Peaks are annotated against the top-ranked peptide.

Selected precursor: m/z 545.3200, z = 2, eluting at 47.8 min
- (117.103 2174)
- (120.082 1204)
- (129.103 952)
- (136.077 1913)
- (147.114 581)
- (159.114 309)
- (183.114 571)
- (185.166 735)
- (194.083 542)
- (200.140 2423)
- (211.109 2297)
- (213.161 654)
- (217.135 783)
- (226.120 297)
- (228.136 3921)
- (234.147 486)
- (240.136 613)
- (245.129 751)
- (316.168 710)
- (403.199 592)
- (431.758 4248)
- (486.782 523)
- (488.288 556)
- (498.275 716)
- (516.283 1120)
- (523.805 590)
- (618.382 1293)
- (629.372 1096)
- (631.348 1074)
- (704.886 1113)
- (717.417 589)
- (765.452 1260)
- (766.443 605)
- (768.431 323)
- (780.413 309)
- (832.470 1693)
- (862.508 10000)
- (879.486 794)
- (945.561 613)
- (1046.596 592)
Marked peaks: y1 +K (147.11); y2 +S (234.15); y6 (618.38); y7 +F (765.45); y8 +P (862.51); y8++ (431.76); b2 +VQ (228.14); y1-H2O (129.10); y9-H2O++ (486.78); b2-NH3 (211.11); a2 (200.14); internal-PF-CO (217.14); internal-QP (226.12); internal-PF (245.13); internal-PFA (316.17); internal-PFAS (403.20); internal-PFASL (516.28); internal-PFASLI (629.37); immonium F (120.08)
Suggested sequence: VQPFASLISK
Confidence: confident, 99%
Competing matches: -
Modified residues: none | Formula: C51H84N12O14 | Calculated monoisotopic mass: 1088.6230 Da | Matched intensity: 67% | Protein match: NAD-dependent protein deacetylase sirtuin-2 (SIRT2, Q8IXJ6) | Location: 266-275 | Organism: Homo sapiens | Precursor neutral mass: 1088.625 Da

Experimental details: Source organism: Homo sapiens. Fragmented by HCD.